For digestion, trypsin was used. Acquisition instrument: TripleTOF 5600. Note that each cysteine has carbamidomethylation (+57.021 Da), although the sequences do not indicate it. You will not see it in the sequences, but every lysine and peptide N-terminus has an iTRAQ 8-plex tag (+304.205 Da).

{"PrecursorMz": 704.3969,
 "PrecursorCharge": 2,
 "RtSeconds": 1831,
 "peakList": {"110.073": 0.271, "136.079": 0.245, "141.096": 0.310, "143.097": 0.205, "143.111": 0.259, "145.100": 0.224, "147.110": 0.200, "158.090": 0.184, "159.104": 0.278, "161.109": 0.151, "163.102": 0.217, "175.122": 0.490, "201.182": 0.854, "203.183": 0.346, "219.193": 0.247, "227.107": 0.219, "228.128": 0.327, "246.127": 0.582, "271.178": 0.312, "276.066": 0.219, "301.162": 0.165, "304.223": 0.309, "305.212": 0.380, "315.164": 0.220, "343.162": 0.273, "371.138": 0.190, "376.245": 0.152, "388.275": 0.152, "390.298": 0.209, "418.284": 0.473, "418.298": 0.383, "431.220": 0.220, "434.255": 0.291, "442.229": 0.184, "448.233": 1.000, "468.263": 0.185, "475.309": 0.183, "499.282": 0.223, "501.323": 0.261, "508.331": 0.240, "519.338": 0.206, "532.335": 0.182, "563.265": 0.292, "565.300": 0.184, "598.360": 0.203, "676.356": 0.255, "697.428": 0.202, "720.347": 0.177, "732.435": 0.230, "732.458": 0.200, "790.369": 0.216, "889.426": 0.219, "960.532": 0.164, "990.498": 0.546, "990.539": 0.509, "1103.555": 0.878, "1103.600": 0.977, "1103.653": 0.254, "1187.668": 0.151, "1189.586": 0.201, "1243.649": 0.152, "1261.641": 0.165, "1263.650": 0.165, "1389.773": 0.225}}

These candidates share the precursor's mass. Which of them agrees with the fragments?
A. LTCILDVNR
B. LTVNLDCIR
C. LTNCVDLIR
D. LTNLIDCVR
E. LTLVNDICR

Selected: B, LTVNLDCIR. Matched b and y ions stand at 4 for A, 8 for B, 4 for C, 4 for D and 6 for E.

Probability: 0.90
Other candidates: LTVNLDCLR [0.05]
Fragment annotation (first sequence): y1 +R (175.122); y3 +CI (448.233); y4 +D (563.265); y5 +L (676.356); y8 +TVN (990.498); b1 +L (418.298); b2 +T (519.338); b4 +VN (732.458); y1-NH3 (158.090); y2-NH3 (271.178); b7-NH3 (1103.555); a1 (390.298); NLD internal (343.162); VNLD internal (442.229); intact tag (305.212)